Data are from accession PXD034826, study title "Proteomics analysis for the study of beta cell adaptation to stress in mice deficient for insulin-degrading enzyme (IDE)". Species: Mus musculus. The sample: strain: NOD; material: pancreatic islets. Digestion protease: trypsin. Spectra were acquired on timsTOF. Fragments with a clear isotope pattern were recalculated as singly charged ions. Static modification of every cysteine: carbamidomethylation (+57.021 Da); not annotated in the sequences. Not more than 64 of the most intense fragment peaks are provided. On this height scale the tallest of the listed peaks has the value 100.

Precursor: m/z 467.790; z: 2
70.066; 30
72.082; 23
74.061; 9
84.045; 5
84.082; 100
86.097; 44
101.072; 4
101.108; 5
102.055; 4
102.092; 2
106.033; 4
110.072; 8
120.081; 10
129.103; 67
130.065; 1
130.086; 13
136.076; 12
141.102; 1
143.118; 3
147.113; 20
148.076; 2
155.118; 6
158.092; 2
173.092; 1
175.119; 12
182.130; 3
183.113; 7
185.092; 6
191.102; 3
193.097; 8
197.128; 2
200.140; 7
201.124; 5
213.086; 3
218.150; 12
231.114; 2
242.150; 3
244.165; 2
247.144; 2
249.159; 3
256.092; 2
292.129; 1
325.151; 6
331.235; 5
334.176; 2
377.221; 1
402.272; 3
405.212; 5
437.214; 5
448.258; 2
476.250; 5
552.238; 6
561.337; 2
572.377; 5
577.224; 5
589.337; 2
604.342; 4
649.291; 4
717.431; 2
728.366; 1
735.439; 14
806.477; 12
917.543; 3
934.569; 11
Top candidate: KAYGLALAK
Conf.: confident, 99%
Alternatives: -
Modifications: none
Chemical formula: C44H75N11O11
Theoretical neutral mass: 933.5648 Da
Share of listed intensity explained: 64%
Protein's organism: Mus musculus
Order not shown by the fragments: G4-L5
Assignments: 147.113 (y1 +K), 218.150 (y2 +A), 331.235 (y3 +L), 402.272 (y4 +A), 572.377 (y6 +GL), 735.439 (y7 +Y), 806.477 (y8 +A), 200.140 (b2 +KA), 604.342 (b6), 717.431 (b7 +L), 129.103 (y1-H2O), 130.086 (y1-NH3), 201.124 (y2-NH3), 182.130 (b2-H2O), 183.113 (b2-NH3), 101.108 (a1), 934.569 (prec), 242.150 (int. GLA), 292.129 (int. AYG), 334.176 (int. YGL), 405.212 (int. AYGL), 84.082 (imm. K-NH3), 86.097 (imm. L/I), 136.076 (imm. Y)